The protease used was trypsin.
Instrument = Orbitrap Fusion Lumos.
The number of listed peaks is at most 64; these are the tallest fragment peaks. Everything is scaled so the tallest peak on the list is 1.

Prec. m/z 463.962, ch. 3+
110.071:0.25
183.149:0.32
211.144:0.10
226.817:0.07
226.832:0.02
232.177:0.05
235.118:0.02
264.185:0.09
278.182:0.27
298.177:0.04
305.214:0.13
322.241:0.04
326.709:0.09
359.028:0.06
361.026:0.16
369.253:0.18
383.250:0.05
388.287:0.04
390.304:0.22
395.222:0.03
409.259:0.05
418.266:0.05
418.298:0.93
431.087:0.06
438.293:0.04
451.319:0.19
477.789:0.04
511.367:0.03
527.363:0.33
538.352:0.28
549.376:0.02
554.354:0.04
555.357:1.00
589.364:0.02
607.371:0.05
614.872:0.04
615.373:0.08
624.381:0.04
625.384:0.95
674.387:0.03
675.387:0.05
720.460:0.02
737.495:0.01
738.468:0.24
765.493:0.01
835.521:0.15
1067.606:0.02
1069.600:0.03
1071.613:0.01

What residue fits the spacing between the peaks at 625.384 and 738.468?
It works out to 113.084, which fits leucine or isoleucine (L/I) (residue mass 113.084).

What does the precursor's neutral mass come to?
Subtract 1.00728 from the m/z and multiply the result by 3: 1388.864 Da.

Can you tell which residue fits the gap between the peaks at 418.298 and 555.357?
With a residue mass of 137.059, histidine (H) matches the gap of 137.059.

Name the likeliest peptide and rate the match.
[TMTpro]-LHPLSSK[TMTpro] (99%)

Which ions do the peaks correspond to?
555.357	b2
625.384	y3
418.298	b1
527.363	a2
183.149	internal PL-CO
538.352	y2
278.182	b2 2+
110.071	imm. H
738.468	y4
390.304	a1
451.319	y1
835.521	y5
305.214	cleaved tag
211.144	internal PL
326.709	b3 2+
418.266	y5 2+
409.259	y5-H2O 2+
383.250	b4 2+
607.371	y3-H2O
298.177	internal PLS
477.789	y6-H2O 2+
720.460	y4-H2O
235.118	internal HP
765.493	b4
737.495	a4

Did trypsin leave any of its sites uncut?
Missed cleavages: none.